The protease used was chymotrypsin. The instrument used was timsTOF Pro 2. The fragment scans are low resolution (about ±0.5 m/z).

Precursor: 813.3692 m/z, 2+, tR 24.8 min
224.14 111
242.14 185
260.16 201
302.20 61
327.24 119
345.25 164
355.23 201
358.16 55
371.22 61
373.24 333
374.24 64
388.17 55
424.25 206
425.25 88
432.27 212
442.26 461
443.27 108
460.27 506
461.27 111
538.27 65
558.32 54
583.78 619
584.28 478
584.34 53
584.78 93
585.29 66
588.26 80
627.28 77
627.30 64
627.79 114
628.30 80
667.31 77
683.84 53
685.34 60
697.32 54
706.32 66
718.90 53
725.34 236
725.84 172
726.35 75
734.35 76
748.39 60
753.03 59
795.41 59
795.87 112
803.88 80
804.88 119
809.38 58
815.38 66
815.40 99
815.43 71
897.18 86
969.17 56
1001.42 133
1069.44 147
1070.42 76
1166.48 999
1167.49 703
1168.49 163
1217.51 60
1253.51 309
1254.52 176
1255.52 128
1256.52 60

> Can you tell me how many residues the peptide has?
Residues: 15.

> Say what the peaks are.
538.27: y(4), 667.31: y(5), 1069.44: y(9), 1166.48: y(10), 583.78: y(10)++, 1253.51: y(11), 627.28: y(11)++, 683.84: y(12)++, 734.35: y(13)++, 260.16: b(3), 373.24: b(4), 460.27: b(5), 1217.51: b(12), 725.34: y(13)-H2O++, 242.14: b(3)-H2O, 355.23: b(4)-H2O, 442.26: b(5)-H2O, 345.25: a(4), 432.27: a(5), 374.24: b(4) isotope, 443.27: b(5)-H2O isotope, 461.27: b(5) isotope, 1167.49: y(10) isotope, 1254.52: y(11) isotope

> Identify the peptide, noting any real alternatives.
ASTISPPSSMEEDKF
Confidence: 99%

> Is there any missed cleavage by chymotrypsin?
None present.

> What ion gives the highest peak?
m/z 1166.48 is identified as y(10), representing the last 10 residues (PPSSMEEDKF), charge 1+.

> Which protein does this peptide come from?
Microtubule-associated protein 1B (MAP1B, P46821), residues 1204 to 1218.

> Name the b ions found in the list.
b3, b4, b5 and b12.